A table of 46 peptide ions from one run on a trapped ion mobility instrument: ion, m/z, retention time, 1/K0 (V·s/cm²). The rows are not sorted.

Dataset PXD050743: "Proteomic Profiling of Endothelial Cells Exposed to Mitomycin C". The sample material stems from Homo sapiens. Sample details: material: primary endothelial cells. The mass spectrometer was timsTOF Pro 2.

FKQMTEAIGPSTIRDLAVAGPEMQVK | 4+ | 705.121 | 47.9 min | 0.958
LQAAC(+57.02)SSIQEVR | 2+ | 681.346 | 16.5 min | 0.977
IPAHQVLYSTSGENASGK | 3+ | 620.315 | 14.8 min | 0.881
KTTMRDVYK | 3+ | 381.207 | 7.2 min | 0.677
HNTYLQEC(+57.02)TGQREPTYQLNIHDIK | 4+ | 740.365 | 27.5 min | 0.955
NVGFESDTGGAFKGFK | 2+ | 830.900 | 30.0 min | 1.074
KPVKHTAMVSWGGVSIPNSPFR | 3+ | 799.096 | 39.4 min | 0.897
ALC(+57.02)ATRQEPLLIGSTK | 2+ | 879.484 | 26.6 min | 1.111
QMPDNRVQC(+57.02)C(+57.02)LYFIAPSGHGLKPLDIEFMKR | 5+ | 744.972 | 51.3 min | 0.965
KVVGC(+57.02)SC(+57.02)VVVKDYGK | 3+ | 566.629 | 12.9 min | 0.863
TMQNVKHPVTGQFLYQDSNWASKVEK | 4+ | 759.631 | 30.5 min | 1.016
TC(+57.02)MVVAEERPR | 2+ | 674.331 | 12.5 min | 0.985
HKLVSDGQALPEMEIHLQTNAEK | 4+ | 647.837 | 31.5 min | 0.921
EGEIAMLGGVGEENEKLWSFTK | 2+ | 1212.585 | 53.0 min | 1.403
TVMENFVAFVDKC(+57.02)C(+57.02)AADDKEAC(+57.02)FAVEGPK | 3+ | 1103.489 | 53.0 min | 1.242
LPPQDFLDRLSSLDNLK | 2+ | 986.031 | 56.9 min | 1.161
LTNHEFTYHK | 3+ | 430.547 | 9.3 min | 0.710
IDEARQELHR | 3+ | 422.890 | 7.5 min | 0.702
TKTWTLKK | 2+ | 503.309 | 8.6 min | 0.817
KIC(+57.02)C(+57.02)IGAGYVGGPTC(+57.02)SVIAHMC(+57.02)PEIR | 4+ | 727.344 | 43.0 min | 0.950
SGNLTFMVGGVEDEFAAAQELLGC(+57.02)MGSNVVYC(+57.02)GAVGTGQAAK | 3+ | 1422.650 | 63.8 min | 1.233
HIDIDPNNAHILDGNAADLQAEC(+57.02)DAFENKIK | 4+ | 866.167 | 46.0 min | 1.068
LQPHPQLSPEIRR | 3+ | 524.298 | 15.8 min | 0.810
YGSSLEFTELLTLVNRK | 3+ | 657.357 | 59.1 min | 0.875
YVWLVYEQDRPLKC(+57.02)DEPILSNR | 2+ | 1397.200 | 44.6 min | 1.370
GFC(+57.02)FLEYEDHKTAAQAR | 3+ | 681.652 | 28.7 min | 0.903
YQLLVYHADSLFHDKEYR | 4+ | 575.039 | 38.0 min | 0.823
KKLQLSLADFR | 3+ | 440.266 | 30.0 min | 0.751
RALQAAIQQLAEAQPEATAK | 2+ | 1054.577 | 35.3 min | 1.206
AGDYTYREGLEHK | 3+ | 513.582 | 9.9 min | 0.757
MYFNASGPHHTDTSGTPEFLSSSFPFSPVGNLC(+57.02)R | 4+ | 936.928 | 55.3 min | 1.077
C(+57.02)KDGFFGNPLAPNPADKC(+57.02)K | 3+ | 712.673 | 28.0 min | 0.998
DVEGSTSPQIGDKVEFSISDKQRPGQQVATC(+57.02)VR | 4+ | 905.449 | 29.9 min | 1.046
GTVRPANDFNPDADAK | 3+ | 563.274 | 13.7 min | 0.822
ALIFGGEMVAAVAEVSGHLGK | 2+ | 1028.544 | 61.1 min | 1.328
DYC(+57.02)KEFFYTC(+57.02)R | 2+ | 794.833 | 26.7 min | 1.031
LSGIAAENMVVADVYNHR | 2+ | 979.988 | 41.7 min | 1.197
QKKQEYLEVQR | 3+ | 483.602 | 9.5 min | 0.794
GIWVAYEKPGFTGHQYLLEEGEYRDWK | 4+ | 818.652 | 44.4 min | 1.007
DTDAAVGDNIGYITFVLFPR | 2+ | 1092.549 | 62.9 min | 1.202
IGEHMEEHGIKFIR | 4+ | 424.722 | 20.1 min | 0.767
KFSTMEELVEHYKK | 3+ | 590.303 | 26.5 min | 0.843
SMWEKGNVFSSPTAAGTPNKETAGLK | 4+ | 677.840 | 29.2 min | 0.964
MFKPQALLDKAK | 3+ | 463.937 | 26.2 min | 0.744
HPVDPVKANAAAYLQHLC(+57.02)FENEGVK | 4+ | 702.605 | 40.5 min | 0.975
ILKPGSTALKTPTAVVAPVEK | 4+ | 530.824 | 29.0 min | 0.900